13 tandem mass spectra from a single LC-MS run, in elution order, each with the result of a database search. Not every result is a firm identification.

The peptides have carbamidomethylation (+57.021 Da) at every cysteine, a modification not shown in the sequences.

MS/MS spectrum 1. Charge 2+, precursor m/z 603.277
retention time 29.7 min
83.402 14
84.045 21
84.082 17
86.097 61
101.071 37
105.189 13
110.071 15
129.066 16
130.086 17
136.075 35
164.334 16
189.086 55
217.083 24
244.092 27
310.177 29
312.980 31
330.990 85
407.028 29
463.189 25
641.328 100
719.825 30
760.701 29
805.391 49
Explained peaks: 310.177 is y2, 641.328 is y5, 217.083 is b2, 130.086 is y1-NH3, 189.086 is a2, 84.045 is imm Q-NH3, 84.082 is imm K-NH3, 101.071 is imm Q, 136.075 is imm Y
Peptide matches:
- TDQGYPAYYK: likely, 70%

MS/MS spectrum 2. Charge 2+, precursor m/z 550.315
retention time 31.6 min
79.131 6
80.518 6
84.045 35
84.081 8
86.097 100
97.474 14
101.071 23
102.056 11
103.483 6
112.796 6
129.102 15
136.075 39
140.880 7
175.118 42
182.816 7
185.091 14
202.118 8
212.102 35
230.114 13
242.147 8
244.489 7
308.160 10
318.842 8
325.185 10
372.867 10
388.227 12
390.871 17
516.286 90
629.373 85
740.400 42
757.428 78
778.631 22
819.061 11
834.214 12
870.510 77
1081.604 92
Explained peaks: 175.118 is y1, 388.227 is y3, 516.286 is y4, 629.373 is y5, 757.428 is y6, 870.510 is y7, 230.114 is b2, 740.400 is y6-NH3, 212.102 is b2-H2O, 325.185 is b3-H2O, 101.071 is a1, 202.118 is a2, 242.147 is int LQ, 84.045 is imm Q-NH3, 86.097 is imm L/I
Peptide matches:
- QTLQLQNVR: confident, 99%
Theoretical neutral mass: 1098.6146 Da

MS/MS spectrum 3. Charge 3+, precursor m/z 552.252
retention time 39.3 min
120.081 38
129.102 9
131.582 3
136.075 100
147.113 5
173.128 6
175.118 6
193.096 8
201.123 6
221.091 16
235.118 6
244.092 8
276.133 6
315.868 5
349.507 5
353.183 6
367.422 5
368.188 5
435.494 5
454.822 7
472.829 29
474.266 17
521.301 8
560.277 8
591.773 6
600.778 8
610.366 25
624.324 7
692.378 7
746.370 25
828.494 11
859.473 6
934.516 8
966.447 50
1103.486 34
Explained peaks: 175.118 is y1, 474.266 is y4, 692.378 is y6, 966.447 is y9, 1103.486 is y10, 600.778 is y11^2+, 221.091 is b2, 591.773 is y11-H2O^2+, 193.096 is a2, 235.118 is int PH, 276.133 is int AFG, 120.081 is imm F, 136.075 is imm Y
Peptide matches:
- YGAYPHGGCAFGLER: probable, 95%
Theoretical neutral mass: 1653.7358 Da

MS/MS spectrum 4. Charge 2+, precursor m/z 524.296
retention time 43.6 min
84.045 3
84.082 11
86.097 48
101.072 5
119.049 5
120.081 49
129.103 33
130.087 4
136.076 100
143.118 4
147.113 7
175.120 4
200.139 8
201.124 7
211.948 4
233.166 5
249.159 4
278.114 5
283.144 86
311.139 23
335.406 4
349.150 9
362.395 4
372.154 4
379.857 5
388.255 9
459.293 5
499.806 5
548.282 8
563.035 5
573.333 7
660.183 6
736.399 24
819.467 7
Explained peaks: none
Peptide matches: no reliable match

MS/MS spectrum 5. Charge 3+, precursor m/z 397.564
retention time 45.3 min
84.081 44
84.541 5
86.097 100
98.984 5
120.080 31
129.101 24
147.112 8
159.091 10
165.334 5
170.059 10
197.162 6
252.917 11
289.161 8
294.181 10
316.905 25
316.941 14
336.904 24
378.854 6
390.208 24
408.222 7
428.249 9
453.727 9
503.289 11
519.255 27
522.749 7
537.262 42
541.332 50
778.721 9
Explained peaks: 147.112 is y1, 294.181 is y2, 408.222 is y3, 537.262 is y4, 428.249 is b4, 541.332 is b5, 129.101 is y1-H2O, 519.255 is y4-H2O, 84.081 is imm K-NH3, 86.097 is imm L/I, 120.080 is imm F
Peptide matches:
- KLEGLIENFK: confident, 98%
Theoretical neutral mass: 1189.6707 Da; From protein: Uncharacterized protein (GSPATT00001269001, A0CWA0)

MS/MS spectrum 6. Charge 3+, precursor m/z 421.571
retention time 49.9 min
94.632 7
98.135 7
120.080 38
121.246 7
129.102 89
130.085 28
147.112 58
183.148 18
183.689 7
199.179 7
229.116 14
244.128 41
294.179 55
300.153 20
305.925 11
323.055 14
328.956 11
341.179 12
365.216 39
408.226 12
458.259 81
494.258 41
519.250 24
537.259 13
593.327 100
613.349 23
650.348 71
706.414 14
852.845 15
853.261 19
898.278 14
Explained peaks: 147.112 is y1, 294.179 is y2, 408.226 is y3, 537.259 is y4, 650.348 is y5, 613.349 is b5, 129.102 is y1-H2O, 130.085 is y1-NH3, 519.250 is y4-H2O, 120.080 is imm F
Peptide matches:
- KLEEIIENFK: probable, 95%
Theoretical neutral mass: 1261.6918 Da

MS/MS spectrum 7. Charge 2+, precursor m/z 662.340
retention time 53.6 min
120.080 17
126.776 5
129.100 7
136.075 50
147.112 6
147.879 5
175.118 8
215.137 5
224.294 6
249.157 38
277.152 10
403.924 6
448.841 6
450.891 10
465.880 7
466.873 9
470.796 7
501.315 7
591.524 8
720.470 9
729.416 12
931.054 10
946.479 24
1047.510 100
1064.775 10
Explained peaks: 175.118 is y1, 501.315 is y4, 729.416 is y6, 946.479 is y8, 1047.510 is y9, 277.152 is b2, 249.157 is a2, 136.075 is imm Y
Peptide matches:
- LYTGCLDNVIR: probable, 90%
Theoretical neutral mass: 1322.6653 Da; From protein: Uncharacterized protein (GSPATT00019334001, A0DRF0)

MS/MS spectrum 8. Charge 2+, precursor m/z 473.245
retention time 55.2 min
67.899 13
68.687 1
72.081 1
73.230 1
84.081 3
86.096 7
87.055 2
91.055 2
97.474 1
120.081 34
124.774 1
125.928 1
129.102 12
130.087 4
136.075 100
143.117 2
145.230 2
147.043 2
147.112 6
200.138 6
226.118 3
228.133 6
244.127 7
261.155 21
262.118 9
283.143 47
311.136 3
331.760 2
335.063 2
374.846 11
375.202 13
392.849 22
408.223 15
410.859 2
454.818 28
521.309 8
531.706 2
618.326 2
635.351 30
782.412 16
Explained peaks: 147.112 is y1, 261.155 is y2, 408.223 is y3, 521.309 is y4, 635.351 is y5, 782.412 is y6, 311.136 is b2, 129.102 is y1-H2O, 130.087 is y1-NH3, 244.127 is y2-NH3, 618.326 is y5-NH3, 283.143 is a2, 200.138 is int NL-CO, 228.133 is int NL, 262.118 is int FN, 375.202 is int FNL, 84.081 is imm K-NH3, 86.096 is imm L/I, 87.055 is imm N, 120.081 is imm F, 136.075 is imm Y
Peptide matches:
- YFNLFNK: probable, 95%
Theoretical neutral mass: 944.4756 Da

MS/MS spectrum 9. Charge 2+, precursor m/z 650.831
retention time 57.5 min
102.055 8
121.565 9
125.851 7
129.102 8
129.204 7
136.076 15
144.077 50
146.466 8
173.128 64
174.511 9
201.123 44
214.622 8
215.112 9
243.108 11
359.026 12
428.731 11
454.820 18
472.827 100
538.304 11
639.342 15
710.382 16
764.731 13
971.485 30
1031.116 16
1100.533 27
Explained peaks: 538.304 is y4, 639.342 is y5, 710.382 is y6, 971.485 is y8, 1100.533 is y9, 201.123 is b2, 173.128 is a2, 102.055 is imm E, 136.076 is imm Y
Peptide matches:
- SLEFNATSLYR: probable, 95%
Theoretical neutral mass: 1299.6459 Da; From protein: Cytochrome c oxidase subunit 2 (COII, P08749)

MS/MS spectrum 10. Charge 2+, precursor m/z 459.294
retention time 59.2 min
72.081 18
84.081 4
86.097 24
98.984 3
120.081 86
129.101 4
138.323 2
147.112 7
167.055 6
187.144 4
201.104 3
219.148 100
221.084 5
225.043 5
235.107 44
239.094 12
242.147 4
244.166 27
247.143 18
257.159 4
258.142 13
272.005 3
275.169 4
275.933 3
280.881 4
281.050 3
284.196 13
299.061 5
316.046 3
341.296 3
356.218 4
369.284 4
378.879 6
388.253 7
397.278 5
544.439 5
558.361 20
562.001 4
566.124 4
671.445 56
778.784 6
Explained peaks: 147.112 is y1, 275.169 is y2, 388.253 is y3, 558.361 is y5, 671.445 is y6, 247.143 is b2, 129.101 is y1-H2O, 257.159 is y2-H2O, 258.142 is y2-NH3, 219.148 is a2, 242.147 is int IQ, 284.196 is int LGL, 397.278 is int LGLI, 72.081 is imm V, 84.081 is imm K-NH3, 86.097 is imm L/I, 120.081 is imm F
Peptide matches:
- FVLGLIQK: probable, 85%
Theoretical neutral mass: 916.5746 Da

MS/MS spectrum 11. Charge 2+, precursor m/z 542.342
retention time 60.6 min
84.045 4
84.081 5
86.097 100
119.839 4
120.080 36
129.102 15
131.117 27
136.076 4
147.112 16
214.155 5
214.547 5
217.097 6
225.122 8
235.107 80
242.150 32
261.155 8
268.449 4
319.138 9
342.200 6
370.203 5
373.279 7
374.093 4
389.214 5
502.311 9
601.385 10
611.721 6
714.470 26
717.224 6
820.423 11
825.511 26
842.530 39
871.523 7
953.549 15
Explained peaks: 147.112 is y1, 373.279 is y3, 502.311 is y4, 601.385 is y5, 714.470 is y6, 842.530 is y7, 242.150 is b2, 370.203 is b3, 129.102 is y1-H2O, 825.511 is y7-NH3, 953.549 is y8-NH3, 225.122 is b2-NH3, 214.155 is a2, 342.200 is int LVE, 84.045 is imm E-H2O, 84.081 is imm K-NH3, 86.097 is imm L/I
Peptide matches:
- IQQLVELLK: probable, 95%
Theoretical neutral mass: 1082.6699 Da

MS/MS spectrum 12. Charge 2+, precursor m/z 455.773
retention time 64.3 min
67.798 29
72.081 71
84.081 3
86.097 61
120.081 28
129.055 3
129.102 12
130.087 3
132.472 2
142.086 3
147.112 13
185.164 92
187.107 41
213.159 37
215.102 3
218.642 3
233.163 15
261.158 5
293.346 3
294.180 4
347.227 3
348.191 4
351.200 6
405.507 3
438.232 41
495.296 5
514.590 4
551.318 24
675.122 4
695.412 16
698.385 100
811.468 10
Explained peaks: 147.112 is y1, 294.180 is y2, 351.200 is y3, 438.232 is y4, 551.318 is y5, 698.385 is y6, 811.468 is y7, 213.159 is b2, 129.102 is y1-H2O, 130.087 is y1-NH3, 185.164 is a2, 233.163 is int LF-CO, 261.158 is int LF, 348.191 is int FLS, 72.081 is imm V, 84.081 is imm K-NH3, 86.097 is imm L/I, 120.081 is imm F
Peptide matches:
- VLFLSGFK: confident, 99%
Theoretical neutral mass: 909.5324 Da; From protein: Uncharacterized protein (GSPATT00032358001, A0BUA9)

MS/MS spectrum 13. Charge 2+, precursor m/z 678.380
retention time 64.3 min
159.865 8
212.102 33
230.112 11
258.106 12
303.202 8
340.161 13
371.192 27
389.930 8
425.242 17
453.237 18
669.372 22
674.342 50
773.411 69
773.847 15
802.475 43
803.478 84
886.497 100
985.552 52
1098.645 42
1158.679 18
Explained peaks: 674.342 is y5, 773.411 is y6, 886.497 is y7, 985.552 is y8, 1098.645 is y9, 258.106 is b2, 371.192 is b3, 453.237 is b4-NH3, 230.112 is a2, 669.372 is prec-H2O^2+
Peptide matches:
- QELVLVQELER: confident, 98%
Theoretical neutral mass: 1354.7456 Da

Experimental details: This one is from Paramecium tetraurelia. Digestion protease: trypsin. MS/MS acquired on timsTOF Pro 2.